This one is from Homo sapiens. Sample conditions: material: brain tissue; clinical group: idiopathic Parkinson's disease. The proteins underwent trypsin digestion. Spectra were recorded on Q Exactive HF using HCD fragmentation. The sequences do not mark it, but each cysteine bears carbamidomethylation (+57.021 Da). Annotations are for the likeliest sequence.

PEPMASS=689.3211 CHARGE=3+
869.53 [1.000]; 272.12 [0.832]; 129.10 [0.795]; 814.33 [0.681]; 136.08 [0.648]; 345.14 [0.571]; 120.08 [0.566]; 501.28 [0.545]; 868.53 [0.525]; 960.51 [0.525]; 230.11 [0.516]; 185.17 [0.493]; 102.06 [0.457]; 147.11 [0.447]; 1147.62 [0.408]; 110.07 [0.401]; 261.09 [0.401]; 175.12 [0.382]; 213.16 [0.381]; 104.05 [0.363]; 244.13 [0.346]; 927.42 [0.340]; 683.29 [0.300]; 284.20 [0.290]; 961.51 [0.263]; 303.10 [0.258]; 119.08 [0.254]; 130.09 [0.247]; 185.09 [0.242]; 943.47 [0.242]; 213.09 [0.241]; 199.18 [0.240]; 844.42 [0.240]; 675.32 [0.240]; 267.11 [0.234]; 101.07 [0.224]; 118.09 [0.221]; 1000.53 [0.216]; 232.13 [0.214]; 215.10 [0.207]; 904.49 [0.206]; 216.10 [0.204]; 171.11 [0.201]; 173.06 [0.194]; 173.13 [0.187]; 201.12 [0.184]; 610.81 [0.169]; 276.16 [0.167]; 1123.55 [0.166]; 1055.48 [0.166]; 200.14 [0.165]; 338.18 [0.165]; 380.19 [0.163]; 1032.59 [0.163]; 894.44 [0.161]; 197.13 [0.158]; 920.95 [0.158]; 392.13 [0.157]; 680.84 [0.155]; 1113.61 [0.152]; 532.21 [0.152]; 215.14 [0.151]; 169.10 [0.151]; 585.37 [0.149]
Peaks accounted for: 102.06 = imm. E, 104.05 = imm. M, 118.09 = y1, 173.06 = b2, 215.10 = y2-NH3, 232.13 = y2, 244.13 = a3, 272.12 = b3, 532.21 = b5, 943.47 = y9-NH3, 960.51 = y9
Call: DGVMEMNSIEPAKETTTNV, 0.90
Calculated mass: 2064.9344 Da
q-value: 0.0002
Species: Homo sapiens
Observed mass: 2064.941 Da
Stretches of unproven order: D1-G2, M4-E5, M6-E10, P11-T17